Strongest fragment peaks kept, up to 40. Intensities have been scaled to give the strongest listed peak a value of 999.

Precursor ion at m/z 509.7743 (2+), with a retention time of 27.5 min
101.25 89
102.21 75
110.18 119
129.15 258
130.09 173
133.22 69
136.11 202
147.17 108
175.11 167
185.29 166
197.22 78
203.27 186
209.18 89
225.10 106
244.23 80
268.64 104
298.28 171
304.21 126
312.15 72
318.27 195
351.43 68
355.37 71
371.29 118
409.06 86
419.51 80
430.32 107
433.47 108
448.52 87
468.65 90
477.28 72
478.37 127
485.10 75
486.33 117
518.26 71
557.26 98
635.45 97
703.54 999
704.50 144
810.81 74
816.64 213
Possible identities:
  TTIPSTAEAK [probable, 90%]
Formula: C43H75N11O17
Calculated mass: 1017.5342 Da
Share of listed intensity explained: 45%
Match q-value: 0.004
Stretches of unproven order: P4-A9
Peak annotations:
129.15 y1-H2O
147.17 y1
175.11 a2
185.29 b2-H2O
203.27 b2
298.28 b3-H2O
409.06 y8^2
703.54 y7
704.50 y7+i
816.64 y8

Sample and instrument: The digest was prepared with trypsin. The spectra were recorded with HCD fragmentation. Fragment m/z values are accurate only to about 0.5.